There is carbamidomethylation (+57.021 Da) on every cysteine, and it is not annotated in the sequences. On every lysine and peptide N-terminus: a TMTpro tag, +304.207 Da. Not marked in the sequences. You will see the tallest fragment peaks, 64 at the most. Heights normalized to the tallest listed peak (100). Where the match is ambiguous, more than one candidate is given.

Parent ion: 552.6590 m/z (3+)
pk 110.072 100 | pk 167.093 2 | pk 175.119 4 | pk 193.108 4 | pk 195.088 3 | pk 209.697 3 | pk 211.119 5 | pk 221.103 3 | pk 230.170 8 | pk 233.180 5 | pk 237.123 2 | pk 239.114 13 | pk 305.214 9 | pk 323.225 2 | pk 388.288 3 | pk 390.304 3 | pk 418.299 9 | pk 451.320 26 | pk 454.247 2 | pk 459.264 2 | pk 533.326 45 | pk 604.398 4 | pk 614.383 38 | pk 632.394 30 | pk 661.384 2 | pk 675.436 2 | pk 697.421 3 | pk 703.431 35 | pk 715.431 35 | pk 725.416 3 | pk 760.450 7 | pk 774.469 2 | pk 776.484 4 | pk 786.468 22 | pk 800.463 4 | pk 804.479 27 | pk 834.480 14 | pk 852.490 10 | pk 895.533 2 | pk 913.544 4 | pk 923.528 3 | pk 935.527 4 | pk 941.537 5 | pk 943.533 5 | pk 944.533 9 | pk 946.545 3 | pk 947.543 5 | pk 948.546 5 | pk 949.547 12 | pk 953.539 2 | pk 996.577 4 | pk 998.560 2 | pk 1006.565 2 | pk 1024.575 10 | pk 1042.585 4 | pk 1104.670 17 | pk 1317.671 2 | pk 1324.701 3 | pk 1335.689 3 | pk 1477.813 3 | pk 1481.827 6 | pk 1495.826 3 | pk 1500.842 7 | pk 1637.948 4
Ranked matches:
- LDVATHTYK, 99%
Modifications: only the fixed ones; Molecular formula: C63[13C]14H124N14[15N]4O21; Intensity explained: 75%; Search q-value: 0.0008; Observed mass: 1654.955 Da
What each peak is: 110.072 immonium H; 211.119 int(TH-CO); 221.103 int(TH-H2O); 239.114 int(TH); 305.214 intact tag; 390.304 a1; 418.299 b1; 451.320 y1; 533.326 b2; 604.398 a3; 614.383 y2; 632.394 b3; 675.436 a4; 697.421 y3-H2O; 703.431 b4; 715.431 y3; 776.484 a5; 786.468 b5-H2O; 804.479 b5; 834.480 y4-H2O; 852.490 y4; 913.544 a6; 923.528 b6-H2O; 935.527 y5-H2O; 941.537 b6; 953.539 y5; 1006.565 y6-H2O; 1024.575 y6; 1042.585 b7

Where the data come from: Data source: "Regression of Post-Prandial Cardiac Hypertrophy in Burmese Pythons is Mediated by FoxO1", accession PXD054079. The sample was sourced from Python bivittatus. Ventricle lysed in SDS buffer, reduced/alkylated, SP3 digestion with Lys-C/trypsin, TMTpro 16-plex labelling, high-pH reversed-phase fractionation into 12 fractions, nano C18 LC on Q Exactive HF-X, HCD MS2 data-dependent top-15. Digestion was done with trypsin. Tandem mass spectra were obtained on Q Exactive HF-X. The software merged each recognised isotope cluster into one peak at charge 1.